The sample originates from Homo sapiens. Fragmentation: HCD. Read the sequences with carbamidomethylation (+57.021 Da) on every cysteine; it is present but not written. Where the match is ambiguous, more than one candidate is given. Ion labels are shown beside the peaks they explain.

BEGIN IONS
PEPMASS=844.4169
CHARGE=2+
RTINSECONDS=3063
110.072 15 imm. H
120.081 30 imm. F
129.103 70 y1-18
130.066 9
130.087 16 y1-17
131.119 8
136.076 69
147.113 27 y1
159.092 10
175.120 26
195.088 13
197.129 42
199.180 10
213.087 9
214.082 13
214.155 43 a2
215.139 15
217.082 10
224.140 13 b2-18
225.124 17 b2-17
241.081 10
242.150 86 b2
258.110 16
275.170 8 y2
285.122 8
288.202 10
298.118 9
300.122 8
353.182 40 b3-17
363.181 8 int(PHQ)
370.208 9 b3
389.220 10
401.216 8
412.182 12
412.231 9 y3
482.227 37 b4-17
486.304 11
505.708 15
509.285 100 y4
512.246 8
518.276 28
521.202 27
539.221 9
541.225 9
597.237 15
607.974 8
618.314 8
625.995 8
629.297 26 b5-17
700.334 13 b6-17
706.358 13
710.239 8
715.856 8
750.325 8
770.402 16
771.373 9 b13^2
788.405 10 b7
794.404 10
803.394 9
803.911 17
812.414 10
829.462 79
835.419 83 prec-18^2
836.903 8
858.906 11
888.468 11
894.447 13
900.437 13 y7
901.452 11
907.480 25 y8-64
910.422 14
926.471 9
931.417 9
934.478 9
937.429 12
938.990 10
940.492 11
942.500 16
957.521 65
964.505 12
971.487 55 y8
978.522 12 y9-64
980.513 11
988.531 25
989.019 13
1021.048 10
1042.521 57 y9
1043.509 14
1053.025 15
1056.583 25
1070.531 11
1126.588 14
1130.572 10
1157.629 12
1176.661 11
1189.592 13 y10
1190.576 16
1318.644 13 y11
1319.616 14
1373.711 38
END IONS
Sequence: QLQEFAAM[Oxidation]LMPHQK
Confidence: about even
Not ruled out: QLQEFAAMLM[Oxidation]PHQK (about even)
Source protein: COP9 signalosome complex subunit 4 (COPS4, Q9BT78); Residues: 277-290; Species: Homo sapiens; Observed mass: 1686.819 Da